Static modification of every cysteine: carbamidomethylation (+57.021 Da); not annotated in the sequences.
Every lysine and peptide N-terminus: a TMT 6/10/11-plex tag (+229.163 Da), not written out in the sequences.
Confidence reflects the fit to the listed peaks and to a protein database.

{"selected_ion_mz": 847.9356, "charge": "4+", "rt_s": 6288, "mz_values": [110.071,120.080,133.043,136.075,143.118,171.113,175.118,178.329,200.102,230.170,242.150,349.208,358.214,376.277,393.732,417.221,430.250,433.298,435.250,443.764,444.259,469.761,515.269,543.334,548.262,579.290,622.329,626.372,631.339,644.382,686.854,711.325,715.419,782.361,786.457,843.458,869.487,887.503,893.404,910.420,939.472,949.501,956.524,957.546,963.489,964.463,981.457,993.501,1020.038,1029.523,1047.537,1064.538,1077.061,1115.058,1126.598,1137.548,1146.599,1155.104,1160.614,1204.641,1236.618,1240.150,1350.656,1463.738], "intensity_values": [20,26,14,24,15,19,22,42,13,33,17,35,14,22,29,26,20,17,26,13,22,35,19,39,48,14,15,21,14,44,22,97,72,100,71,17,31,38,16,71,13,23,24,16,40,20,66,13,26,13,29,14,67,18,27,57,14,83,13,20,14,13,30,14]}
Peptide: EAITAATCLTEALVDHLNVGVAQAYMNQR
ID confidence: confident, 99%
PTMs: only the fixed ones
Formula: C142[13C]4H239N40[15N]O47S2
Calculated mass: 3387.7118 Da
Cleavages seen: 21 of 28
From protein: Biogenesis of lysosome-related organelles complex 1 subunit 1 (BLOC1S1, P78537)
Protein positions: 54-82
Protein's organism: Homo sapiens
Stretches of unproven order: E1-A2, E11-H16, N27-Q28
Peaks accounted for: {"110.071": "immonium H", "133.043": "immonium C(cam)", "136.075": "immonium Y", "143.118": "int VA-CO", "171.113": "int VA", "175.118": "y(1)", "200.102": "int AQ", "230.170": "cleaved tag", "417.221": "y(3)", "430.250": "b(2)", "543.334": "b(3)", "548.262": "y(4)", "626.372": "b(4)-H2O", "644.382": "b(4)", "711.325": "y(5)", "715.419": "b(5)", "782.361": "y(6)", "786.457": "b(6)", "869.487": "b(7)-H2O", "887.503": "b(7)", "910.420": "y(7)", "963.489": "b(16)²⁺", "981.457": "y(8)", "1020.038": "b(17)²⁺", "1029.523": "b(8)-H2O", "1047.537": "b(8)", "1064.538": "y(19)²⁺", "1077.061": "b(18)²⁺", "1115.058": "y(20)²⁺", "1126.598": "b(19)²⁺", "1137.548": "y(10)", "1146.599": "b(20)-NH3²⁺", "1155.104": "b(20)²⁺", "1160.614": "b(9)", "1204.641": "b(21)²⁺", "1236.618": "y(11)", "1240.150": "b(22)²⁺", "1350.656": "y(12)", "1463.738": "y(13)"}

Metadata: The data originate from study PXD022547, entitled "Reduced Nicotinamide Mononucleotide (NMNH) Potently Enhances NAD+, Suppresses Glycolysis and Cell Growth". Species of origin: Homo sapiens. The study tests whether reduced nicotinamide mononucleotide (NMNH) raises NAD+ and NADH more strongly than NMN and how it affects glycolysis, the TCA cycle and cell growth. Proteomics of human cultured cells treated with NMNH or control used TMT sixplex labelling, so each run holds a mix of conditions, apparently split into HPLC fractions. The sample: material: cultured cells. Cleaved with trypsin. These are HCD spectra acquired on Orbitrap Fusion Lumos.